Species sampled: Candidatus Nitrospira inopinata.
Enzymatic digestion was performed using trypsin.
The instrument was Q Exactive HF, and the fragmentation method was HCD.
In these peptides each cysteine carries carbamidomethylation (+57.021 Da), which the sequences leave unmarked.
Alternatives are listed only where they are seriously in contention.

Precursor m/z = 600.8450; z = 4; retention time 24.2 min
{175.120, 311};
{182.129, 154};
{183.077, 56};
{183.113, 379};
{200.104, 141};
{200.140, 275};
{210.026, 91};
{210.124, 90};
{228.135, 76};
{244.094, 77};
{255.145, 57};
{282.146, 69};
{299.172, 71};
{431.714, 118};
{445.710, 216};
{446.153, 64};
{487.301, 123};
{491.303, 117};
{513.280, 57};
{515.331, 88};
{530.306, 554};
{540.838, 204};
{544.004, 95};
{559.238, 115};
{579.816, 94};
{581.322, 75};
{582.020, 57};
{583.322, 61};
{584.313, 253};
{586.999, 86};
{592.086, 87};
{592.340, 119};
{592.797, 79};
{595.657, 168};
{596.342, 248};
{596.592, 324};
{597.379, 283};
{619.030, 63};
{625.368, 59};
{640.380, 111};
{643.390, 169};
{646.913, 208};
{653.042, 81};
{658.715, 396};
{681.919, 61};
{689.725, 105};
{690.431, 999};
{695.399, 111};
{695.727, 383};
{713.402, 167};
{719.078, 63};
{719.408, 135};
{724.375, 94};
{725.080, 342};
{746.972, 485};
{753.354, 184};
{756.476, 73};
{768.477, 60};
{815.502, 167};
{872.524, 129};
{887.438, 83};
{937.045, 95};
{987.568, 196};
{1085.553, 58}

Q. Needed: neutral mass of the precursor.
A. Applying (m/z − 1.00728) × 4 yields 2399.351 Da.

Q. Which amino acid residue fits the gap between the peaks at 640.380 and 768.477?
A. The step is 128.097; lysine (K) has residue mass 128.095 and matches it.

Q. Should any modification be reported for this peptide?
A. No, none to report.

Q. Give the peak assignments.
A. 175.120: y1+ +R, 640.380: y6+, 768.477: y7+ +K, 491.303: y9++ +GR, 540.838: y10++ +V, 597.379: y11++ +L, 646.913: y12++ +V, 690.431: y13++ +S, 746.972: y14++ +L, 815.502: y15++ +H, 544.004: y15+++, 872.524: y16++ +N, 582.020: y16+++, 937.045: y17++ +E, 987.568: y18++ +T, 658.715: y18+++, 725.080: y20+++ +AQ, 228.135: b2+ +QV, 299.172: b3+ +A, 255.145: y2-NH3+, 681.919: y13-NH3++, 210.124: b2-H2O+, 282.146: b3-NH3+, 753.354: b7-H2O+, 445.710: b8-H2O++, 200.140: a2+, 596.342: precursor-H2O++++, 596.592: precursor-NH3++++, 200.104: internal AQ, 244.094: internal EN

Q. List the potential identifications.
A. QVAQTENHLSVLVGRKPSAIPR, 99%

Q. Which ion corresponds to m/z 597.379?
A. What appears at m/z 597.379 is y11++, namely the last 11 residues (LVGRKPSAIPR), charge 2+.

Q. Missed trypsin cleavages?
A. 1 found, after R15.

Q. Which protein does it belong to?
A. Outer membrane protein OprM (oprM, A0A0S4KS28), residues 233 to 254.

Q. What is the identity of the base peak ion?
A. m/z: 690.431 | Ion: y13++ | Description: the last 13 residues (SVLVGRKPSAIPR), charge 2+